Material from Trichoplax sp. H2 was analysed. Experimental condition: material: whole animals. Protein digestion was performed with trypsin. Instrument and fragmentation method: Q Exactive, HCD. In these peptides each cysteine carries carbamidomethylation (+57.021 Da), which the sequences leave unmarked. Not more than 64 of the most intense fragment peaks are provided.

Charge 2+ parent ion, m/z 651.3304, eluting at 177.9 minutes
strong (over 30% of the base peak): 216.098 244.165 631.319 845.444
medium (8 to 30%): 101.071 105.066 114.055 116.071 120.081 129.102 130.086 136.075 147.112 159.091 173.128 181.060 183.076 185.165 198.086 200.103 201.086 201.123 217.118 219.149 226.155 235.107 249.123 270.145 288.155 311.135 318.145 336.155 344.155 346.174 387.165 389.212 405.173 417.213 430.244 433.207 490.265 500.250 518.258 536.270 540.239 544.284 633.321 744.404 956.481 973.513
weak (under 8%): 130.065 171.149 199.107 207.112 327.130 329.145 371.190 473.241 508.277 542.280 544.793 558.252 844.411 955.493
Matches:
1) [Acetyl]-ASQQTISNWPK, 99%
Modifications: acetylation on the N-terminus | Molecular formula: C57H88N16O19 | Calculated monoisotopic mass: 1300.6412 Da | Precursor mass error: +3.9 ppm | Share of listed intensity explained: 44% | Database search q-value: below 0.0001 | Protein: t-SNARE coiled-coil homology domain-containing protein (TRIADDRAFT_62502, B3SDZ9) | Location: 2-12 | Residues the ladder does not order: none
Assigned peaks: immonium Q = 101.071 | b1+ = 114.055 | y1-H2O+ = 129.102 | y1-NH3+ = 130.086 | y1+ = 147.112 | immonium W = 159.091 | b2-H2O+ = 183.076 | b2+ = 201.086 | y2-H2O+ = 226.155 | y2+ = 244.165 | b3-H2O+ = 311.135 | b3+ = 329.145 | int SQQ = 344.155 | y3+ = 430.244 | b5-H2O+ = 540.239 | y9-H2O++ = 542.280 | y4+ = 544.284 | b5+ = 558.252 | y5+ = 631.319 | y6+ = 744.404 | y7+ = 845.444 | y8-H2O+ = 955.493 | y8-NH3+ = 956.481 | y8+ = 973.513